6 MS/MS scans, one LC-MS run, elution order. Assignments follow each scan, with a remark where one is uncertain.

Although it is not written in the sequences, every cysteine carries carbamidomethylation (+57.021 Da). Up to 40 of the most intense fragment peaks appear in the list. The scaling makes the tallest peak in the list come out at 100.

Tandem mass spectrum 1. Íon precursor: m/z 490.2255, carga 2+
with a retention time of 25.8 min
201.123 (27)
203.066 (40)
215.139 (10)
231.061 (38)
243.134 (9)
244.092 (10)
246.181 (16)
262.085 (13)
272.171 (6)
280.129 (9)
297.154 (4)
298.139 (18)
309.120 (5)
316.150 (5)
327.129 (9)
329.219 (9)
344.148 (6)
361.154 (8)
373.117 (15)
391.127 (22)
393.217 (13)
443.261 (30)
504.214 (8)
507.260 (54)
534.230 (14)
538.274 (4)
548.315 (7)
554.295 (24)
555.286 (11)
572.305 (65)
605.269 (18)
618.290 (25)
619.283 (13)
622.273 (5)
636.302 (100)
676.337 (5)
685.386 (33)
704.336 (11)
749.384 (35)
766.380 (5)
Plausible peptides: {"DDIENM[+15.9949]VK": "99%"}
Chemical formula: C39H66N10O17S
Theoretical neutral mass: 978.4328 Da
Fragment matches:
ion	m/z
y2	246.181
y3	393.217
y4	507.260
y5	636.302
y6	749.384
b2	231.061
b3	344.148
y3-CH4SO	329.219
y4-CH4SO	443.261
y5-CH4SO	572.305
y5-H2O	618.290
y6-CH4SO	685.386
a2	203.066
a3	316.150
int IE-CO	215.139
int IE	243.134
int EN	244.092
int NM[+15.9949]	262.085
int NM[+15.9949]V	361.154
int ENM[+15.9949]-H2O	373.117
int ENM[+15.9949]	391.127
int IENM[+15.9949]	504.214

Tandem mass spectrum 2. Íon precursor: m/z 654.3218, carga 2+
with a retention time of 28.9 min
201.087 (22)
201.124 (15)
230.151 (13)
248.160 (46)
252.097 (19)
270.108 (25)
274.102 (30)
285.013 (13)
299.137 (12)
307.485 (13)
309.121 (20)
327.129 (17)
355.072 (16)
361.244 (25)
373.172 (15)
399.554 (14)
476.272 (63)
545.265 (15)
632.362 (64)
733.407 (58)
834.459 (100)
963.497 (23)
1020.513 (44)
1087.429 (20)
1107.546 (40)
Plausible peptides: {"EASGETTGVDITK": "99%"}
Chemical formula: C53H90N14O24
Theoretical neutral mass: 1306.6252 Da
Fragment matches:
ion	m/z
y2	248.160
y3	361.244
y4	476.272
y6	632.362
y7	733.407
y8	834.459
y9	963.497
y10	1020.513
y11	1107.546
b2	201.087
y2-H2O	230.151
y11-H2O 2+	545.265
b3-H2O	270.108
b4-H2O	327.129
int SGE	274.102
int TGVD	373.172

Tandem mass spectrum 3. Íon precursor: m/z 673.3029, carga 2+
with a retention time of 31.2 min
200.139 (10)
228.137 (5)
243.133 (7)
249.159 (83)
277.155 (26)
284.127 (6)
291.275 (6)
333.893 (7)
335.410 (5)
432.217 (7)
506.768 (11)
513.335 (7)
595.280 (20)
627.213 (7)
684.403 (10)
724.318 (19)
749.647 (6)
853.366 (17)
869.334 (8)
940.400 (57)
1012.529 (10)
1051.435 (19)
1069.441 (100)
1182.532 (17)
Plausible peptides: {"YLESEEYQER": "99%"}
Chemical formula: C58H84N14O23
Theoretical neutral mass: 1344.5834 Da
Fragment matches:
ion	m/z
y3	432.217
y4	595.280
y5	724.318
y6	853.366
y7	940.400
y8	1069.441
y9	1182.532
b2	277.155
y8-H2O	1051.435
a2	249.159
int LE	243.133

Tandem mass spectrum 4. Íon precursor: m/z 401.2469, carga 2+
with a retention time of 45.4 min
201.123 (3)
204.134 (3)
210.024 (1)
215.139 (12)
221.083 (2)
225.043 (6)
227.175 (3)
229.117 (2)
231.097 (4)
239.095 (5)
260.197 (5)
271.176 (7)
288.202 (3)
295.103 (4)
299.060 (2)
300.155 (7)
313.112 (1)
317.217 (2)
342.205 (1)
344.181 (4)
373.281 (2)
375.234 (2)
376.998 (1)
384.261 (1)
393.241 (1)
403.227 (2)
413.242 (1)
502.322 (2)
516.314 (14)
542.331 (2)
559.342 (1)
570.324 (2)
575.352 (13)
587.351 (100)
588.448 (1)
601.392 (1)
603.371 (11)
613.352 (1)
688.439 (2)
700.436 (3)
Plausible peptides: {"TIADIIR": "75%"}
Fragment matches:
ion	m/z
y2	288.202
y4	516.314
y5	587.351
y6	700.436
b2	215.139
y2-NH3	271.176
y3-NH3	384.261
y5-NH3	570.324
y6-NH3 2+	342.205
int DI-CO	201.123
int II	227.175
int DI	229.117
int IAD	300.155
int IADI	413.242

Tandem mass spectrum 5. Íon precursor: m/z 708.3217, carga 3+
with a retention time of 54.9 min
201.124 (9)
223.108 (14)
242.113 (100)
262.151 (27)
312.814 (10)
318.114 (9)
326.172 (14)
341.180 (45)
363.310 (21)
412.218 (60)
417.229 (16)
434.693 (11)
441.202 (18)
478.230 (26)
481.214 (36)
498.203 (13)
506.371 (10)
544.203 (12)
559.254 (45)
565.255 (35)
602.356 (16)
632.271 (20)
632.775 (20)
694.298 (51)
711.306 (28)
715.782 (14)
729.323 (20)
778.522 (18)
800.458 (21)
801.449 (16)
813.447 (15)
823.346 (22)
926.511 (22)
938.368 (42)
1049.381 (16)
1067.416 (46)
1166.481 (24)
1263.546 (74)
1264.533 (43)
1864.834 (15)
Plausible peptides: {"[+42.0106]-AQVAM[+15.9949]STLPVEDEESSESR": "99%"}
Chemical formula: C85H139N23O38S
Theoretical neutral mass: 2121.9372 Da
Fragment matches:
ion	m/z
y2	262.151
y4	478.230
y5	565.255
y6	694.298
y7	823.346
y8	938.368
y9	1067.416
y10	1166.481
y11	1263.546
y11 2+	632.271
b2	242.113
b3	341.180
b4	412.218
b5	559.254
y17-NH3	1864.834
b7-H2O	729.323
int PVE	326.172
y11 2+ isotope	632.775

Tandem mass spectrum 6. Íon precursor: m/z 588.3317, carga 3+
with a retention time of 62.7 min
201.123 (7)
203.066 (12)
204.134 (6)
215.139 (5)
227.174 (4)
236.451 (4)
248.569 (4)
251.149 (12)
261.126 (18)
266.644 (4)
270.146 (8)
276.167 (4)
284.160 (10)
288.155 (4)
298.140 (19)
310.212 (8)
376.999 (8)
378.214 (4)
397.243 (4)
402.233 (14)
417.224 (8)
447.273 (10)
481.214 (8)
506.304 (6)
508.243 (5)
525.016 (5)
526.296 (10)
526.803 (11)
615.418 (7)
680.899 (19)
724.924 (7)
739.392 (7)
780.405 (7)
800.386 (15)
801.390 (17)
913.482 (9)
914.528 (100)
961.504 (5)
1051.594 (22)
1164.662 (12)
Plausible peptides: {"DSLSPVLHPSDLILTR": "90%"}
Chemical formula: C78H131N21O25
Theoretical neutral mass: 1761.9625 Da
Fragment matches:
ion	m/z
y2	276.167
y5	615.418
y8	914.528
y9	1051.594
y9 2+	526.296
y10	1164.662
y12 2+	680.899
b2	203.066
b3-H2O	298.140
a3	288.155
int SL	201.123
int LT	215.139
int LI	227.174
int LH	251.149
int SPV	284.160
int PVL	310.212
int LSPV	397.243
int PVLH	447.273

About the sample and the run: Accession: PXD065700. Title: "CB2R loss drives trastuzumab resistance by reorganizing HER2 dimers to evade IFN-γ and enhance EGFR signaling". The sample was prepared from Homo sapiens. Cell lysis in GST buffer, co-immunoprecipitation (G-Sepharose or anti-HA beads), SDS-PAGE, in-gel trypsin digestion; nano Easy-nLC 1000 C18, 102-min gradient, Q Exactive DDA top 15; Mascot/Proteome Discoverer search. Sample details: strain: HEK293T; material: cells; genotype: HER2 overexpression. Peptides were generated by digestion with trypsin. Which instrument and fragmentation? Q Exactive and HCD.